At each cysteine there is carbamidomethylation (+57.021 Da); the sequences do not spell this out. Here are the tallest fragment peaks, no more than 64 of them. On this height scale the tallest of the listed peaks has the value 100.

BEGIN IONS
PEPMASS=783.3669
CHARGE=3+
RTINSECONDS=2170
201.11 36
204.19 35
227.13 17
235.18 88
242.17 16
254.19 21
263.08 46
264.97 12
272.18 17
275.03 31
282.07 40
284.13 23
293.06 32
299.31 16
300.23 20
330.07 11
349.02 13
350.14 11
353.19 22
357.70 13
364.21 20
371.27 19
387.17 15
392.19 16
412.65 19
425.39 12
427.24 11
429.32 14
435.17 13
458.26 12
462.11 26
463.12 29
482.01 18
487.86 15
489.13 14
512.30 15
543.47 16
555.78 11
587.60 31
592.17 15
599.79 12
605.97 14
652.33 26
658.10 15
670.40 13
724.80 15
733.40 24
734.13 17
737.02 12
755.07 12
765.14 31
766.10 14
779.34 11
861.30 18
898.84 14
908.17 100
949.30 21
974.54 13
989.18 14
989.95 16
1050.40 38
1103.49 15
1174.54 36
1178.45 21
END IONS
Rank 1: EAVAYPGESEHQTGLAMDISSR, 99%
Modified residues: none | Formula: C98H154N28O37S | Mass error: +1.6 ppm | Explained intensity: 26% | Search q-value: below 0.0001 | Protein: Putative carboxypeptidase YodJ (yodJ, O34866) | Location: 175-196 | Species: Bacillus subtilis | Neutral mass: 2347.079 Da
Ion assignments: 201.11 b(2), 282.07 b(3)-18, 300.23 b(3), 349.02 y(3), 371.27 b(4), 462.11 y(4), 658.10 y(12)^2, 779.34 y(7), 908.17 y(17)^2, 949.30 y(9), 1050.40 y(10), 1178.45 y(11)

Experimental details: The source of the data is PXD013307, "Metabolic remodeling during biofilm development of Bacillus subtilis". Taxonomy: Bacillus subtilis subsp. subtilis NCIB 3610 = ATCC 6051 = DSM 10. Conditions of this sample: strain: NCIB 3610; material: pellicle biofilm cells; time: 28 h. The protease here was trypsin. Fragmentation | HCD. Fragments were measured at unit resolution, so match them within 0.5 m/z.